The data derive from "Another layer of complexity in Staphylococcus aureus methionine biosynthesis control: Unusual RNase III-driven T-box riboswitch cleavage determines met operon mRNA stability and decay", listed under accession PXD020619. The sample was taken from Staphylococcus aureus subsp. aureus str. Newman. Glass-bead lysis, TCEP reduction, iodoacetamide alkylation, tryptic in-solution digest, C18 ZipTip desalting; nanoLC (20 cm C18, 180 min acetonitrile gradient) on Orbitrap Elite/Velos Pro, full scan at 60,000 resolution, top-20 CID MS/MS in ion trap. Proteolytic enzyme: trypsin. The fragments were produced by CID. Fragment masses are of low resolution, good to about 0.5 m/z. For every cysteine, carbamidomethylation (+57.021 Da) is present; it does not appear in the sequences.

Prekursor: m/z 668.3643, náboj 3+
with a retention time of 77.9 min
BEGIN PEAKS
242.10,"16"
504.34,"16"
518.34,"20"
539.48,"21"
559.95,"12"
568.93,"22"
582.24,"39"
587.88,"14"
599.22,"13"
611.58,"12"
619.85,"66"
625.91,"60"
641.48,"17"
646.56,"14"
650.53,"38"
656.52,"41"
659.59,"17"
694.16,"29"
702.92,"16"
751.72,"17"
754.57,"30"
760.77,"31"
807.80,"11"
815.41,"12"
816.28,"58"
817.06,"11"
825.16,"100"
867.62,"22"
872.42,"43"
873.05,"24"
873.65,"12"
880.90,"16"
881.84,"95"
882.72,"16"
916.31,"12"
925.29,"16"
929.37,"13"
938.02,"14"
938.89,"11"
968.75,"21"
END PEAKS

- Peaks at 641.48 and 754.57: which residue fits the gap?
  Gap 113.09: leucine or isoleucine (L/I), residue mass 113.08.

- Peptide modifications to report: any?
  Yes: a heavy SILAC label on K7 and a heavy SILAC label on K17.

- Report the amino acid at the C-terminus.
  That is lysine (K).

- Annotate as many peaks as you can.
  242.10: b3 | 518.34: b9^2 | 559.95: b10-H2O^2 | 568.93: b10^2 | 641.48: y5 | 694.16: y11-H2O^2 | 702.92: y11^2 | 751.72: y12-H2O^2 | 754.57: y6 | 760.77: y12^2 | 825.16: y13^2 | 867.62: y7 | 881.84: y14^2 | 916.31: b16-H2O^2 | 925.29: b16^2 | 938.02: y15^2 | 968.75: y8

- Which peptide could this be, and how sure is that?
  * GAILEDK(+8.01)YHTLIQQTEK(+8.01) [99%]

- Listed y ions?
  y5, y6, y7, y8, y11, y12, y13, y14 and y15.

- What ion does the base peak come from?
  Peak at m/z 825.16, assigned y13^2: the last 13 residues (EDKYHTLIQQTEK), charge 2+.